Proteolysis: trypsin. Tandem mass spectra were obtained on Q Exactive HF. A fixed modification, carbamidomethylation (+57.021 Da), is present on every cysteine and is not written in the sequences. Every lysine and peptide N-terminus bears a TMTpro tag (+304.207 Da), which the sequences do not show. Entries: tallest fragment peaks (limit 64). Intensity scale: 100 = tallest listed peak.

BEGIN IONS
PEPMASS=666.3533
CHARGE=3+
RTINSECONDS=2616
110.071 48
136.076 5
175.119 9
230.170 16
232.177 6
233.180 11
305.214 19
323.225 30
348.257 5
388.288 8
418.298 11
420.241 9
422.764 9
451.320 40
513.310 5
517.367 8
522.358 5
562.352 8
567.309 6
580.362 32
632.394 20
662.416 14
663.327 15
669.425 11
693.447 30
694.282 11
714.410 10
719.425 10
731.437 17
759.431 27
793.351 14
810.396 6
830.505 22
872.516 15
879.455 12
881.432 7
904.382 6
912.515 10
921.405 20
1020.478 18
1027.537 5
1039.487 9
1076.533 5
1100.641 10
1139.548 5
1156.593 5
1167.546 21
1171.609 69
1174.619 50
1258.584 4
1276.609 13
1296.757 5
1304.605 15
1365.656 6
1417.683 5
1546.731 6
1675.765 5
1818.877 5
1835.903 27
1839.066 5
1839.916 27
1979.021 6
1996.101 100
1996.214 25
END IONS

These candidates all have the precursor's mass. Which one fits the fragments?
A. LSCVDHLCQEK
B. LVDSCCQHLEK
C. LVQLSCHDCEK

Selected: B, LVDSCCQHLEK. b and y ion matches: 6 for A, 15 for B and 6 for C.

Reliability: high, 99%
Peak assignments: 451.320 (y1); 580.362 (y2); 693.447 (y3); 830.505 (y4); 1365.656 (y8); 418.298 (b1); 517.367 (b2); 632.394 (b3); 719.425 (b4); 879.455 (b5); 1039.487 (b6); 1167.546 (b7); 1304.605 (b8); 1417.683 (b9); 1546.731 (b10); 562.352 (y2-H2O); 1139.548 (a7); 1276.609 (a8); 110.071 (imm(H)); 305.214 (tag ion)